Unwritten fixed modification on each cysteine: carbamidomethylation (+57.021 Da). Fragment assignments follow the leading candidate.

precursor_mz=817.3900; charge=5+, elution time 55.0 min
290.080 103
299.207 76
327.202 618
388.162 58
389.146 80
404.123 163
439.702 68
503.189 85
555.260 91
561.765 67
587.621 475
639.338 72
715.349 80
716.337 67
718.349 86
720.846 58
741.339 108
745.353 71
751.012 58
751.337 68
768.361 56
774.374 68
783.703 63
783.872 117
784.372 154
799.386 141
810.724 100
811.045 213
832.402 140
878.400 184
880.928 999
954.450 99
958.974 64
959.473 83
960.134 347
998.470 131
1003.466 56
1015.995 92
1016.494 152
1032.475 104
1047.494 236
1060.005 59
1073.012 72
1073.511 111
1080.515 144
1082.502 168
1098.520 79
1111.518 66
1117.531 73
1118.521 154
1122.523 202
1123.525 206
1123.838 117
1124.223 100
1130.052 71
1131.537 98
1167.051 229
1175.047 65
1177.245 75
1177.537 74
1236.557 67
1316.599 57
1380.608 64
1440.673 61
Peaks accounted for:
555.26  y5
741.34  y6 +W
878.40  y7 +H
439.70  y7++
1122.52  y9 +PF
561.77  y9++
1316.60  y11 +GH
715.35  y12++ +L
783.87  y13++ +H
832.40  y14++ +P
880.93  y15++ +P
587.62  y15+++
958.97  y17++ +GV
1016.49  y18++ +N[+0.9840]
1073.01  y19++ +I
1130.05  y20++ +N
1123.84  y29+++
327.20  b3 +NLV
299.21  a3
290.08  internal-CE
388.16  internal-INC
389.15  internal-CEV
404.12  internal-NCE
503.19  internal-NCEV
639.34  internal-PPHLGH
784.37  y13++ iso1
959.47  y17++ iso1
1073.51  y19++ iso1
1123.53  y9 iso1
Likeliest peptide: NLVINCEVFDPQEHENIN[+0.9840]GVPPHLGHPFHWGGHER (likely, 65%); NLVINCEVFDPQEHENINGVPPHLGHPFHWGGHER picked at isotope +1 (unlikely, 10%); NLVINCEVFDPQEHEN[+0.9840]INGVPPHLGHPFHWGGHER (unlikely, 10%)

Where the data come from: Species of origin: Homo sapiens. Digest: trypsin. Dissociation method: HCD.